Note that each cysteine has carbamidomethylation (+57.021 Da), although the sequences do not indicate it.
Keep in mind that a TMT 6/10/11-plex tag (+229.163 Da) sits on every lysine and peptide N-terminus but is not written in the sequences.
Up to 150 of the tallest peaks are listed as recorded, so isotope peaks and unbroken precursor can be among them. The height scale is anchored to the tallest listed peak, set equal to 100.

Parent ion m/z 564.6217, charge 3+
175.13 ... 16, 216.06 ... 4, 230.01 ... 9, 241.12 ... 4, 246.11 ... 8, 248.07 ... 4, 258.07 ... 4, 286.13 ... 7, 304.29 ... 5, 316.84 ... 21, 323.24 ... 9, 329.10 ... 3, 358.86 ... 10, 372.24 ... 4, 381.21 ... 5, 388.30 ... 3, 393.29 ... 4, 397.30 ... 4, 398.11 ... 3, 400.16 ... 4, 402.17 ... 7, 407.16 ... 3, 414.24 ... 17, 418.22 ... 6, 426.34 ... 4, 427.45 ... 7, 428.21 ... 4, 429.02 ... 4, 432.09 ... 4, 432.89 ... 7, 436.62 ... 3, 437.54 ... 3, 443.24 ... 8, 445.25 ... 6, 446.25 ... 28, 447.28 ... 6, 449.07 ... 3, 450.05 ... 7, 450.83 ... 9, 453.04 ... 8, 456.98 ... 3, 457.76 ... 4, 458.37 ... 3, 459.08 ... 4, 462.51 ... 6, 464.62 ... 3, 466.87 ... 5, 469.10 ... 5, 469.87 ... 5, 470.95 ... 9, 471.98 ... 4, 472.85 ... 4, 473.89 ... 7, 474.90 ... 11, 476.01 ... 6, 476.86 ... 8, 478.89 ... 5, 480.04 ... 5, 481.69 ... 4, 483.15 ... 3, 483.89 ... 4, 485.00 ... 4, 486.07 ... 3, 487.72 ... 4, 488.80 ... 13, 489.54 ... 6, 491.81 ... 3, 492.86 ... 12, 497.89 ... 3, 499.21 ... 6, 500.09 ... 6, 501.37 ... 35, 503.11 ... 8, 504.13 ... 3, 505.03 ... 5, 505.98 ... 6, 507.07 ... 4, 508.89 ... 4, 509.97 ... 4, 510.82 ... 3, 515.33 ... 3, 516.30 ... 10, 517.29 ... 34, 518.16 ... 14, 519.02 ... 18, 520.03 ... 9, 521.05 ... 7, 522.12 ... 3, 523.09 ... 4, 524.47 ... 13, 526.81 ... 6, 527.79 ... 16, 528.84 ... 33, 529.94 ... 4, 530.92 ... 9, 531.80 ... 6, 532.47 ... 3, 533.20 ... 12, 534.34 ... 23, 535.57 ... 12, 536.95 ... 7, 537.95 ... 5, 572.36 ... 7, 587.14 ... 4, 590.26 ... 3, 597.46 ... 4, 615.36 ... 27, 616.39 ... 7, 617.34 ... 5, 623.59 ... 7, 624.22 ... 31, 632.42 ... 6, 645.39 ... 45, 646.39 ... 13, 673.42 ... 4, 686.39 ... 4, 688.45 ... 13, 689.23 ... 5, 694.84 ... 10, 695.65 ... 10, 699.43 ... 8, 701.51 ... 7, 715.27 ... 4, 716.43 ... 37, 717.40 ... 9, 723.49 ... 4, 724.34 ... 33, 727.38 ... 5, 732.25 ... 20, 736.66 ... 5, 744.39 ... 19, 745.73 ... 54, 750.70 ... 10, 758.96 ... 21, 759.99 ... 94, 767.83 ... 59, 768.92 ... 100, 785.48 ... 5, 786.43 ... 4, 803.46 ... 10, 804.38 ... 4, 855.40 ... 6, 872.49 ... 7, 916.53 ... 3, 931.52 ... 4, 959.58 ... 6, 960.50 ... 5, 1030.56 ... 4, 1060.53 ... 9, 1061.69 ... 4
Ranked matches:
* SEAQASQEATRER (0.99)
Mods: only the fixed ones
Elemental formula: C64[13C]4H115N22[15N]O27
Error: -0.3 ppm
Matched intensity: 25%
Bonds covered: 10 of 12
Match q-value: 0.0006
Observed mass: 1690.843 Da
Residues the ladder does not order: A9-R11
Marked peaks: b4 (645.39), b5 (716.43), b3 (517.29), y11^2 (624.22), b2 (446.25), y5^2 (316.84), y6-NH3 (744.39), y1 (175.13), b3 13C (518.16), y12^2 (688.45), b4 13C (646.39), y8^2 (488.80), y9^2 (524.47), b6 (803.46), b11^2 (694.84), b5^2 (358.86), b8 (1060.53), b8^2 (530.92), b5 13C (717.40), y3-NH3 (443.24), a2 (418.22), b2 13C (447.28), y5 (632.42), b6 13C (804.38), b8 13C (1061.69), b7 (931.52)

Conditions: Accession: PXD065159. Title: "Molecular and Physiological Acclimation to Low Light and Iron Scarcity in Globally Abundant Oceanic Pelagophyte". The material is from Pelagomonas calceolata. Recorded for this sample: strain: CCMP1756; material: cells; medium: Aquil synthetic seawater; mixed conditions: iron replete, deplete and resupply at high and low light, day and night, plus pooled reference; fraction: 4. The peptides come from proteins digested with trypsin. Acquired on LTQ Orbitrap Velos with CID. Low-resolution MS/MS; allow 0.5 m/z on fragment masses.